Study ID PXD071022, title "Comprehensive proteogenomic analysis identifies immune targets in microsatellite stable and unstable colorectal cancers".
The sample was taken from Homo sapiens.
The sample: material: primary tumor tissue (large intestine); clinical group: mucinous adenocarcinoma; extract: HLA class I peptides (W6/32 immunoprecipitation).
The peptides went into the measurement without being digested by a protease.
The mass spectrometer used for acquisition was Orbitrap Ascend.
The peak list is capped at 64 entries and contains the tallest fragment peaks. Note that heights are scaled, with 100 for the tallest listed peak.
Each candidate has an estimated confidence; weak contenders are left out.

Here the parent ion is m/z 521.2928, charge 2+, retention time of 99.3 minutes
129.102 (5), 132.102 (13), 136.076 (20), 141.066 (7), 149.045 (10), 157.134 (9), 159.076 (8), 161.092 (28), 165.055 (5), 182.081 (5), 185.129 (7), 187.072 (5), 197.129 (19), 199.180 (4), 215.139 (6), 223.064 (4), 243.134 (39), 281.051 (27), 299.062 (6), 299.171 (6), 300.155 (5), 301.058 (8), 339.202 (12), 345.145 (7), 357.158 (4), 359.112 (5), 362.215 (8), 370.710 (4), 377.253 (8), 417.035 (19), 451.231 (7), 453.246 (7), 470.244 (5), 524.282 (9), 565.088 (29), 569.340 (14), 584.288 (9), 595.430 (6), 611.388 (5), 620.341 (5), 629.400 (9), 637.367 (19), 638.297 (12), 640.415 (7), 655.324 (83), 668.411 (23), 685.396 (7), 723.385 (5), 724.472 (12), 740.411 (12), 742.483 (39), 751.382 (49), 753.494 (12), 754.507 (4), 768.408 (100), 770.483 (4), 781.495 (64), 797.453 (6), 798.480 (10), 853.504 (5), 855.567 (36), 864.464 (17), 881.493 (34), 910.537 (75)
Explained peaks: y2 161.092, y9 910.537, b3 357.158, b4 470.244, b5 584.288, b6 655.324, b7 768.408, b8 881.493, b6-NH3 638.297, b7-NH3 751.382, b8-NH3 864.464, a7 740.411, LNA internal 299.171, PQL internal 339.202, PQLN internal 453.246, PQLNA internal 524.282, PQLNAI internal 637.367
What it could be:
- MPQLNAIIAA, very strong
Mods: none
Mass error: +2.1 ppm
Precursor neutral mass: 1040.571 Da
Order taken from the database: P2-Q3
Likely co-fragmented peptide: GEILRVIEI, 2+, precursor 521.32. Ions: y1 132.102, b2 187.072, b3 300.155, b5 569.340, y5 629.400, b6 668.411, y6 742.483, b7 781.495, y7 855.567